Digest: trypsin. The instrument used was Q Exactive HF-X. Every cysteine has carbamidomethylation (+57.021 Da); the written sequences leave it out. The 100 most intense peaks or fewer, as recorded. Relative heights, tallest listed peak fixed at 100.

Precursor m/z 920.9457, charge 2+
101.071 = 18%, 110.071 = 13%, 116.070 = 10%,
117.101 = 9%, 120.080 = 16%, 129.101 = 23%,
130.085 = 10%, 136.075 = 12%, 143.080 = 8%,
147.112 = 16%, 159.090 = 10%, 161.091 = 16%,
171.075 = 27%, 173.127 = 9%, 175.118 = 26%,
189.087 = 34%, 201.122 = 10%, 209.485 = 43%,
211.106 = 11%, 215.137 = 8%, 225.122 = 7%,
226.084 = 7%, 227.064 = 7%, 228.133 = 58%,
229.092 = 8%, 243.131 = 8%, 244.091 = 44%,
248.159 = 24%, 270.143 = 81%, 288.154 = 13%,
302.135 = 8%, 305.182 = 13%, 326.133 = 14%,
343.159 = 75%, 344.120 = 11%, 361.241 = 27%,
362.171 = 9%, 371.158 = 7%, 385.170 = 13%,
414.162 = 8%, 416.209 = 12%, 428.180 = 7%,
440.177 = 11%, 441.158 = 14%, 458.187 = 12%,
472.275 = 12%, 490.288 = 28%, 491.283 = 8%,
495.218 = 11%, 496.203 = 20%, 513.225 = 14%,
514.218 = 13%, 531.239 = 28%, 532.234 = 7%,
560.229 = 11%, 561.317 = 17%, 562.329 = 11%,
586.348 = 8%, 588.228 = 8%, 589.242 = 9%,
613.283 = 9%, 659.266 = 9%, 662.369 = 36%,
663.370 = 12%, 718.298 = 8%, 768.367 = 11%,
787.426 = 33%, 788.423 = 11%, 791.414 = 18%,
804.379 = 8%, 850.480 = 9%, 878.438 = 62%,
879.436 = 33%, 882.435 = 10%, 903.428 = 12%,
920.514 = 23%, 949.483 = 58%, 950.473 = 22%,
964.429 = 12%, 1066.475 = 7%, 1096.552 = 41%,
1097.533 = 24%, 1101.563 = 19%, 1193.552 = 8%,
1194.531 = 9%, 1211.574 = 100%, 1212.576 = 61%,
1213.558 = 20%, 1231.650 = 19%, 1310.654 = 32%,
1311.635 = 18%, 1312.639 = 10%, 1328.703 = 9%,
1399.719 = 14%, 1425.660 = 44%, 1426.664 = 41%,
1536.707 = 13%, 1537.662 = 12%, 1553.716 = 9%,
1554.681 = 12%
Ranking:
#1 STVQDVDFASETAELTK | near certain
Modified residues: none
Chemical formula: C78H125N19O32
Cleavages seen: 15 of 16
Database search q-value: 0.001
Observed mass: 1839.877 Da
Annotation: y11 at 1211.574; b3-H2O at 270.143; VQD internal at 343.159; y8 at 878.438; y11 iso1 at 1212.576; y9 at 949.483; VQ internal at 228.133; y13 at 1425.660; QD internal at 244.091; y10 at 1096.552; y13 iso1 at 1426.664; y6 at 662.369; b2 at 189.087; y8 iso1 at 879.436; y12 at 1310.654; y4 at 490.288; b5 at 531.239; b2-H2O at 171.075; y3 at 361.241; y2 at 248.159; y1-H2O at 129.101; y7 at 791.414; immonium Q at 101.071; y5 at 561.317; immonium F at 120.080; a2 at 161.091; y1 at 147.112; b5-H2O at 513.225; b3 at 288.154; b5-NH3 at 514.218; y14-NH3 at 1536.707; y4-H2O at 472.275; QDVD internal at 458.187; b4 at 416.209; y6 iso1 at 663.370; y14-H2O 2+ at 768.367; TV internal at 201.122; y1-NH3 at 130.085; b6-NH3 at 613.283; VDF internal at 362.171; y14 at 1553.716; TV-CO internal at 173.127; y11-NH3 at 1194.531; y11-H2O at 1193.552; ETA internal at 302.135; LT internal at 215.137; EL internal at 243.131; EL-H2O internal at 225.122